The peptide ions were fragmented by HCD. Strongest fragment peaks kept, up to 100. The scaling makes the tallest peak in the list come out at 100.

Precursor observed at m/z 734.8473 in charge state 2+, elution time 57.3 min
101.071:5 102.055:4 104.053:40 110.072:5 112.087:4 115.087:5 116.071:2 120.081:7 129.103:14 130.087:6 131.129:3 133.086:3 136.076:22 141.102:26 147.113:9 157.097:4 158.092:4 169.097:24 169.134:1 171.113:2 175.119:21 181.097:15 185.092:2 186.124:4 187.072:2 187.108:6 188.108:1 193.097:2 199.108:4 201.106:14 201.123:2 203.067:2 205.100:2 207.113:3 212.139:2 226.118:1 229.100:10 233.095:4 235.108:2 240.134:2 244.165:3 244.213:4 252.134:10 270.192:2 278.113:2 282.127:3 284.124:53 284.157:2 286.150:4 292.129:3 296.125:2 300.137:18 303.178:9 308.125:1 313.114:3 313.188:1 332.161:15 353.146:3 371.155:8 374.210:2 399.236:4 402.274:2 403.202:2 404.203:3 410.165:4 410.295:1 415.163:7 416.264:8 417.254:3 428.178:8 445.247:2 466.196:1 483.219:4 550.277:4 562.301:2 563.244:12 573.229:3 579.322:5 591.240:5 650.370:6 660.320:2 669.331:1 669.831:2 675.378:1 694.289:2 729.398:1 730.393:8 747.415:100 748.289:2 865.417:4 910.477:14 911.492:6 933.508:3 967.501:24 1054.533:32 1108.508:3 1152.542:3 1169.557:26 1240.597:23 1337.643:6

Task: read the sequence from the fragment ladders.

The neutral mass is 1467.680 Da for the 2+ precursor at m/z 734.8473.

y-ion ladder, read starting at the C-terminus, from H2O plus a proton (19.018):
y1 175.119: +156.101 = R
y? 303.178: +128.059 = a gap that could be Q, or A + G
y? 416.264: +113.086 = L/I
y? 579.322: +163.058 = Y
y? 747.415: +168.093 = a gap that could be A + P
y? 910.477: +163.062 = Y
y? 967.501: +57.024 = G
y? 1054.533: +87.032 = S
y? 1169.557: +115.024 = D
y? 1240.597: +71.040 = A
y? 1337.643: +97.046 = P
Delta (MH+ - last y): 131.04 = M

b ladder, starting at 1.007 for a proton, read from the N-terminus:
b2 229.100: +228.093 = a gap that could be D + L/I, or E + V, or M + P, or N + N
b3 300.137: +71.037 = A
b4 415.163: +115.026 = D

That gives MPADSGY<168.093>YL<128.059>R; these steps do not settle the rest. Mass does not tell L from I, so L stands for either.

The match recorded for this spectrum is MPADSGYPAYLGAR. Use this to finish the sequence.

168.093 Da is PA, whose residues add up to 168.090.
128.059 Da is GA, whose residues add up to 128.059.
The peptide's calculated mass is 1467.682 Da.

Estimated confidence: 99%
Peaks accounted for: 104.053 = imm(M), 112.087 = imm(R-NH3), 136.076 = imm(Y), 141.102 = int. PA-CO, 158.092 = y1-NH3, 169.097 = int. PA, 171.113 = int. LG, 175.119 = y1, 187.072 = int. AD, 201.106 = a2, 203.067 = int. DS, 207.113 = int. AY-CO, 229.100 = b2, 235.108 = int. AY, 282.127 = b3-H2O, 284.124 = int. PAD, 286.150 = y3-NH3, 300.137 = b3, 303.178 = y3, 308.125 = int. SGY, 332.161 = int. YPA, 371.155 = int. PADS, 374.210 = y7++, 399.236 = y4-NH3, 415.163 = b4, 416.264 = y4, 428.178 = int. PADSG, 445.247 = int. PAYL, 562.301 = y5-NH3, 579.322 = y5, 591.240 = int. PADSGY, 660.320 = y13-H2O++, 669.331 = y13++, 669.831 = y13++ M+1, 730.393 = y7-NH3, 747.415 = y7, 910.477 = y8, 967.501 = y9, 1054.533 = y10, 1152.542 = y11-NH3, 1169.557 = y11, 1240.597 = y12, 1337.643 = y13